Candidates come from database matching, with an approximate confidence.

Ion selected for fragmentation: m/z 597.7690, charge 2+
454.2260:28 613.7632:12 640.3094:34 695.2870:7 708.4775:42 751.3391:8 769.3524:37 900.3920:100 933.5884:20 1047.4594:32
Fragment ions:
- y4, 454.2260
- y5 +W, 640.3094
- y6 +E, 769.3524
- y7 +M, 900.3920
- y8 +F, 1047.4594
- y6-H2O, 751.3391
Candidates:
- FFMEWYSGK: 0.99
Mods: none | Chemical formula: C59H75N11O14S | Error: +1.6 ppm | Explained intensity: 75% | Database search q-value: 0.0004 | Measured neutral mass: 1193.523 Da | Residues whose order the peaks leave open: Y6-K9

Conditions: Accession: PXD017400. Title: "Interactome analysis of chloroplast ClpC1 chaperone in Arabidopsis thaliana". Taxonomy: Arabidopsis thaliana. Experimental condition: material: rosette leaf, StrepTactin affinity eluate. The sample was digested using trypsin. Measured on Q Exactive.